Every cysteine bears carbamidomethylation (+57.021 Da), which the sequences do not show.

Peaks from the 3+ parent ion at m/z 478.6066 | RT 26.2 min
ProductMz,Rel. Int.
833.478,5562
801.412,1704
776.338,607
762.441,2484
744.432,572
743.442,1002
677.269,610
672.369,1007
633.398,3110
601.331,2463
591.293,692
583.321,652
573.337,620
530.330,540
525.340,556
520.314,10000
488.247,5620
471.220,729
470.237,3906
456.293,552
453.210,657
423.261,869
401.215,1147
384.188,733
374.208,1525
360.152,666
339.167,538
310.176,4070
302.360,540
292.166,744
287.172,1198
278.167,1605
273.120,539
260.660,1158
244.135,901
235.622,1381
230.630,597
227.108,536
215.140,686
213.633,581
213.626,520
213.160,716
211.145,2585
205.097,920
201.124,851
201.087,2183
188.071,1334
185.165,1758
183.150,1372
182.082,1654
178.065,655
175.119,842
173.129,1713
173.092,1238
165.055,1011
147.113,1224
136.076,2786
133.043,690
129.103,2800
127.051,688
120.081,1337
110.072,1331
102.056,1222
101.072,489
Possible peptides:
#1 KSGQSIAELPLYK - 0.50
#2 KSGQSIAEIPLYK - 0.50
I/L variants: identical fragment masses.
Precursor neutral mass: 1432.798 Da
Peaks accounted for (best match):
147.113: y(1) +K
310.176: y(2) +Y
423.261: y(3) +L
520.314: y(4) +P
260.660: y(4)(2+)
633.398: y(5) +L
762.441: y(6) +E
833.478: y(7) +A
401.215: b(4)
488.247: b(5) +S
601.331: b(6) +I
672.369: b(7) +A
801.412: b(8) +E
129.103: y(1)-18
744.432: y(6)-18
384.188: b(4)-17
470.237: b(5)-18
471.220: b(5)-17
235.622: b(5)-18(2+)
583.321: b(6)-18
292.166: b(6)-18(2+)
573.337: a(6)
173.092: internal AE-28
173.129: internal SI-28
183.150: internal LP-28
201.087: internal AE
201.124: internal SI
211.145: internal LP
273.120: internal SGQ
360.152: internal SGQS
374.208: internal PLY
101.072: imm. Q
102.056: imm. E
136.076: imm. Y

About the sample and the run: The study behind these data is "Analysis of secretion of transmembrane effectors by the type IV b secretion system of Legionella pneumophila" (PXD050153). Source species: Legionella pneumophila. The digest was prepared with trypsin. Setup: Q Exactive, HCD.